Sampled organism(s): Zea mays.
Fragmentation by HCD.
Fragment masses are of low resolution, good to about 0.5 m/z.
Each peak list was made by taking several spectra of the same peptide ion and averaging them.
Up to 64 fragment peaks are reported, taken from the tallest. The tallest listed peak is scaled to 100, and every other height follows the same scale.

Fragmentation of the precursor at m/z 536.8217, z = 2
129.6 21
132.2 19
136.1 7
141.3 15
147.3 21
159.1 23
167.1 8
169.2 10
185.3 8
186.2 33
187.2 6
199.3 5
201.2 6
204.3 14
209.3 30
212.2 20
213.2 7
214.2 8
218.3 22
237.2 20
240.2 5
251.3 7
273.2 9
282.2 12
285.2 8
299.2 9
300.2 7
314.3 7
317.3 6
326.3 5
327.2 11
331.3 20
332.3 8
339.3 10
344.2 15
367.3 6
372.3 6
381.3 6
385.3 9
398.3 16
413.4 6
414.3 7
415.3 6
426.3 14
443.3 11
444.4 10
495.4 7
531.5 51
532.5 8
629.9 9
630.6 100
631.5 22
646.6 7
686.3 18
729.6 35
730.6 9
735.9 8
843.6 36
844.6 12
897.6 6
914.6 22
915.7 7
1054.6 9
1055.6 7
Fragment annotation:
ion	m/z
y1 +K	147.3
y2 +A	218.3
y3 +I	331.3
y4 +I	444.4
y5 +S	531.5
y6 +V	630.6
y7 +V	729.6
y8 +N	843.6
y9 +A	914.6
b2 +AS	159.1
b4 +AN	344.2
b5 +V	443.3
y2-NH3	201.2
y3-NH3	314.3
y8-H2O²⁺	413.4
y9-NH3	897.6
b2-H2O	141.3
b3-H2O	212.2
b4-H2O	326.3
b4-NH3	327.2
b5-NH3	426.3
y5 isotope	532.5
y6 isotope	631.5
y7 isotope	730.6
y8 isotope	844.6
y9 isotope	915.7
Peptide: ASANVVSIIAK
Estimated probability: 0.99
Modified residues: none; Molecular formula: C47H85N13O15; Calculated mass: 1071.6288 Da; Bond coverage: 9 of 10